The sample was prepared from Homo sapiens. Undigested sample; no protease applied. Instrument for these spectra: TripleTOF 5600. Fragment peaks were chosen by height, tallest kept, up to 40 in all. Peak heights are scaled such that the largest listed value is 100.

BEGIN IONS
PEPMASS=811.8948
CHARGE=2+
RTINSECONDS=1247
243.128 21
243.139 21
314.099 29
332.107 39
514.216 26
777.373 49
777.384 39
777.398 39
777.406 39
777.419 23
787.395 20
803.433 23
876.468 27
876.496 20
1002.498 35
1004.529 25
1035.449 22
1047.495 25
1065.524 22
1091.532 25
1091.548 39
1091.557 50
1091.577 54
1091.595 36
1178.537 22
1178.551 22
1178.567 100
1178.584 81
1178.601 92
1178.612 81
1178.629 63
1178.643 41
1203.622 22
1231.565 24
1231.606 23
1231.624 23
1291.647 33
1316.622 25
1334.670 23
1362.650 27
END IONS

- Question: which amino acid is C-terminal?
  Leucine or isoleucine (L/I).

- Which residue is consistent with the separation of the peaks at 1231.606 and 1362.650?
  With a residue mass of 131.040, methionine (M) matches the gap of 131.044.

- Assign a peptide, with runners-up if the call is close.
  #1 EDSLSSQVRTQMEL, confident, 99%

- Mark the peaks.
  y6 = 777.398, y7 = 876.468, y8 = 1004.529, y9 = 1091.548, y10 = 1178.584, y11 = 1291.647, b3 = 332.107, b9 = 1002.498, b11 = 1231.606, b12 = 1362.650, y2-H2O = 243.139, b3-H2O = 314.099, b5-H2O = 514.216, a11 = 1203.622

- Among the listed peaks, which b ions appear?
  b3, b9, b11 and b12.

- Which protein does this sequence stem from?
  Integral membrane protein 2C (ITM2C, Q9NQX7), residues 101 to 114.